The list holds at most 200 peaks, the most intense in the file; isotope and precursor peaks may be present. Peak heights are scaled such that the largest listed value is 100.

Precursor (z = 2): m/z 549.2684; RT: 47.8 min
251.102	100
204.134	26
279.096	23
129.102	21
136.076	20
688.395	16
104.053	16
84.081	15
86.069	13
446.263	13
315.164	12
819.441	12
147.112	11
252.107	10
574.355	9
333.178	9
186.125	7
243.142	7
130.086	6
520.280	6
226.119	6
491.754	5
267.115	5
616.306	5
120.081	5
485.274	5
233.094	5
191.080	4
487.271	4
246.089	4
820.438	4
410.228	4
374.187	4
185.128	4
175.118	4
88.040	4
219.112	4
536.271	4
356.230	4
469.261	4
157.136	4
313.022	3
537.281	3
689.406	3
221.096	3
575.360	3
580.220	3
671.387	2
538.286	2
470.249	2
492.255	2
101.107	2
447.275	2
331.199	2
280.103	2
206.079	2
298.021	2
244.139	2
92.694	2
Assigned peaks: 147.112: y(1), 204.134: y(2), 333.178: y(3), 446.263: y(4), 574.355: y(5), 688.395: y(6), 819.441: y(7), 410.228: y(7)++, 491.754: y(8)++, 279.096: b(2), 129.102: y(1)-H2O, 130.086: y(1)-NH3, 186.125: y(2)-H2O, 315.164: y(3)-H2O, 88.040: a(1), 251.102: a(2), 243.142: internal NK, 246.089: internal MN, 356.230: internal NKL, 374.187: internal MNK, 485.274: internal NKLE, 487.271: internal MNKL, 84.081: imm. K-NH3, 101.107: imm. K, 104.053: imm. M, 136.076: imm. Y, 252.107: a(2) M+1, 280.103: b(2) M+1, 492.255: y(8)++ M+1, 575.360: y(5) M+1, 820.438: y(7) M+1
Likeliest peptide: DYMNKLEGK, probability 0.99
Modifications: none
Formula: C47H76N12O16S
Monoisotopic mass: 1096.5223 Da
Mass error: -0.0 ppm
Backbone bonds with an ion: 8 of 8
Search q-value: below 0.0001
From protein: Pyruvate oxidase (spxB, Q54970)
Precursor neutral mass: 1096.522 Da
Residues whose order the peaks leave open: none

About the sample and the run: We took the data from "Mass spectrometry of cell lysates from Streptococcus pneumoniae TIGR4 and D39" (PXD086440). Species listed for the study: Streptococcus pneumoniae TIGR4 and Streptococcus pneumoniae D39. Protease: trypsin. Instrument | Q Exactive HF.